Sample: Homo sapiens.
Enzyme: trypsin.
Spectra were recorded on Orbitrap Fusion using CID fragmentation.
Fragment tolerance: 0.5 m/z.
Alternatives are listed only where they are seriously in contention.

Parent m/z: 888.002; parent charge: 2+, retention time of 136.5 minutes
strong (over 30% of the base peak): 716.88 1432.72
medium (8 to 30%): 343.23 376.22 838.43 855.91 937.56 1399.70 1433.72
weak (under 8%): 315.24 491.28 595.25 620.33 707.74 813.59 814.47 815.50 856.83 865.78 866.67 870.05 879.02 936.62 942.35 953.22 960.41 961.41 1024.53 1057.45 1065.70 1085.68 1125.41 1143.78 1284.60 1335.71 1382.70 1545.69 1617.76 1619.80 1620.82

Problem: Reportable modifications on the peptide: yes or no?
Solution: Yes. The peptide carries the following: a TMT 6/10/11-plex tag on the N-terminus and a TMT 6/10/11-plex tag on K12.

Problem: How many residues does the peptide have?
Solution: The peptide has 12 residues.

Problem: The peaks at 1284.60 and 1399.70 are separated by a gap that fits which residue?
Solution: Here the gap is 115.10, a match for aspartate (D) with its residue mass of 115.03.

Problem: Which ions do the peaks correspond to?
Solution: 716.88 = y11^2 | 1432.72 = y11 | 1399.70 = b11 | 343.23 = b1 | 838.43 = y5 | 376.22 = y1 | 937.56 = b7 | 1433.72 = y11+i | 1125.41 = y8 | 879.02 = precursor-H2O^2 | 1024.53 = y7 | 1335.71 = y10 | 315.24 = a1 | 1382.70 = b11-NH3 | 491.28 = y2 | 620.33 = y3 | 1284.60 = b10

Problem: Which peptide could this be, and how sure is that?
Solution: [TMT6plex]-LPPLTADFAEDK[TMT6plex]
Confidence: 0.99
Other contenders: nothing close

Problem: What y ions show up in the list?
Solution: y1, y2, y3, y5, y7, y8, y10 and y11.

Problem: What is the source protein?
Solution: Albumin (ALB, P02769, Bos taurus), residues 325 to 336.

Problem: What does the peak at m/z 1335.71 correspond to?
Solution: The ion at m/z 1335.71 is y10, corresponding to the last 10 residues (PLTADFAEDK), charge 1+.